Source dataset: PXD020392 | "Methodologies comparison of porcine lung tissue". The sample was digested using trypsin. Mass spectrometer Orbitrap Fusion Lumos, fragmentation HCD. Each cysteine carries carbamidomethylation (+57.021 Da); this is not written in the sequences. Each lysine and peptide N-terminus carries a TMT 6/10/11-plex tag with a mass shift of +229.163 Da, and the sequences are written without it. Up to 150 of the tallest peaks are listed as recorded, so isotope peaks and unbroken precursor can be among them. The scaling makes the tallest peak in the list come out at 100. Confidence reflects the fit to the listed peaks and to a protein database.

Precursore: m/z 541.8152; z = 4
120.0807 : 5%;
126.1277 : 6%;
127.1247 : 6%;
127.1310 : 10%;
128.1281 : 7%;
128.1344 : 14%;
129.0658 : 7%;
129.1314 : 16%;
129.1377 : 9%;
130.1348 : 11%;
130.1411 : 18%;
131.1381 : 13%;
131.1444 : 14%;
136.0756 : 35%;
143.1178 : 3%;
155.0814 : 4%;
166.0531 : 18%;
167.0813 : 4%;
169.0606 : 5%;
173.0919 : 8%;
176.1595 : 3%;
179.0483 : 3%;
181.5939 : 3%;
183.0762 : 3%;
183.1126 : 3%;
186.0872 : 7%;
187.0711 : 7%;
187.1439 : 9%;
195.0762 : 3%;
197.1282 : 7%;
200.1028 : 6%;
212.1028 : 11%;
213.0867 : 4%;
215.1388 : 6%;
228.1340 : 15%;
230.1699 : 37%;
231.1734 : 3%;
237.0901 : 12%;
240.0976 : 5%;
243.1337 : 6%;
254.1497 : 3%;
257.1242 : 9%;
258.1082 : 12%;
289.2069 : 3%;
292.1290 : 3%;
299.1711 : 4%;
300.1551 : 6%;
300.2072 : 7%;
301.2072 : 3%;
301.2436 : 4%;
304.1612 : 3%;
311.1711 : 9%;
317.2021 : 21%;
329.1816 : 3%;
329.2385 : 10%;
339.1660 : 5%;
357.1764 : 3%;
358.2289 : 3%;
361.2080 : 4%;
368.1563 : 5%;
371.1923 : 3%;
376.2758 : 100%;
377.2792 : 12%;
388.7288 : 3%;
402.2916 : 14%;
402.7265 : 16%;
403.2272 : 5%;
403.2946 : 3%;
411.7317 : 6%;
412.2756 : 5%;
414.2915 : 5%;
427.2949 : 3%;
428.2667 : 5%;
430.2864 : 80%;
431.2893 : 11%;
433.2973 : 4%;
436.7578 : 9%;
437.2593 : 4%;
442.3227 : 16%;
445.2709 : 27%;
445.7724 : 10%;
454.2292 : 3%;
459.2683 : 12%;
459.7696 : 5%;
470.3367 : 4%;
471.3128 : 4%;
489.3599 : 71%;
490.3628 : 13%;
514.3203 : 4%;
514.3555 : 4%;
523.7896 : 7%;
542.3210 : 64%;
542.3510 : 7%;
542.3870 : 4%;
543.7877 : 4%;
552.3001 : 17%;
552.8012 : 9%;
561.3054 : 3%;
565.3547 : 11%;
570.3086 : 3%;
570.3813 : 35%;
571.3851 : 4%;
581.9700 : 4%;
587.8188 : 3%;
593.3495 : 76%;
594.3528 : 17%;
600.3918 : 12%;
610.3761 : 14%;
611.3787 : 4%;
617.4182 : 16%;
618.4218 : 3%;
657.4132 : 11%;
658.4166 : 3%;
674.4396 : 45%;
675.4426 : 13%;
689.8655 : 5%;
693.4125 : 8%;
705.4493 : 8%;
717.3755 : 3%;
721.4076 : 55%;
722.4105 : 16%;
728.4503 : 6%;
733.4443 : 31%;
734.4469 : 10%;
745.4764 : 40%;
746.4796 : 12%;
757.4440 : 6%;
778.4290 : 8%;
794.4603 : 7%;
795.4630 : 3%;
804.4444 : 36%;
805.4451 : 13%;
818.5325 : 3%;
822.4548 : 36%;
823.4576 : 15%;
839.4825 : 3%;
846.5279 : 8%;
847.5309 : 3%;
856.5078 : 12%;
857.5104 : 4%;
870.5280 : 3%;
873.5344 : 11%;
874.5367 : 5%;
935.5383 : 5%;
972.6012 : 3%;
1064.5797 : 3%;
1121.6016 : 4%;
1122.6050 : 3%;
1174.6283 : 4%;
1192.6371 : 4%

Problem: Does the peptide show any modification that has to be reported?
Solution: No, none to report.

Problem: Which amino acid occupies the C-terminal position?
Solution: Residue: lysine (K).

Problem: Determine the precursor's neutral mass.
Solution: Using (m/z − 1.00728) × 4, the mass is 2163.232 Da.

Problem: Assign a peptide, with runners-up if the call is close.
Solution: SIYQTLEGAVQAGQLK (0.99)

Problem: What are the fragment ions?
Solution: 376.2758 y1, 489.3599 y2, 617.4182 y3, 674.4396 y4, 745.4764 y5, 873.5344 y6, 972.6012 y7, 317.2021 b1, 430.2864 b2, 593.3495 b3, 721.4076 b4, 822.4548 b5, 935.5383 b6, 1064.5797 b7, 1121.6016 b8, 1192.6371 b9, 600.3918 y3-NH3, 657.4132 y4-NH3, 728.4503 y5-NH3, 856.5078 y6-NH3, 412.2756 b2-H2O, 804.4444 b5-H2O, 1174.6283 b9-H2O, 289.2069 a1, 402.2916 a2, 565.3547 a3, 693.4125 a4, 794.4603 a5, 129.0658 internal GA, 169.0606 internal EG-H2O, 186.0872 internal GQ, 187.0711 internal EG, 187.1439 internal TL-CO, 197.1282 internal TL-H2O, 200.1028 internal QA, 215.1388 internal TL, 228.1340 internal VQ, 240.0976 internal EGA-H2O, 243.1337 internal LE, 257.1242 internal QAG, 258.1082 internal EGA, 292.1290 internal YQ, 299.1711 internal AVQ, 300.1551 internal LEG, 357.1764 internal EGAV, 371.1923 internal LEGA, 136.0756 immonium Y, 230.1699 whole tag, 126.1277 reporter, 127.1247 reporter, 127.1310 reporter, 128.1281 reporter, 128.1344 reporter, 129.1314 reporter, 129.1377 reporter, 130.1348 reporter, 130.1411 reporter, 131.1381 reporter, 131.1444 reporter, 231.1734 whole tag iso1, 377.2792 y1 iso1, 403.2946 a2 iso1, 431.2893 b2 iso1, 490.3628 y2 iso1, 594.3528 b3 iso1, 618.4218 y3 iso1, 658.4166 y4-NH3 iso1, 675.4426 y4 iso1, 722.4105 b4 iso1, 746.4796 y5 iso1, 795.4630 a5 iso1, 805.4451 b5-H2O iso1, 823.4576 b5 iso1, 857.5104 y6-NH3 iso1, 874.5367 y6 iso1, 1122.6050 b8 iso1

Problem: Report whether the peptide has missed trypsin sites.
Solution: None were missed.

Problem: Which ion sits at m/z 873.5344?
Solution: That's y6 at m/z 873.5344, in other words the last 6 residues (QAGQLK), charge 1+.

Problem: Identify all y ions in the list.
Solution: y1, y2, y3, y4, y5, y6 and y7.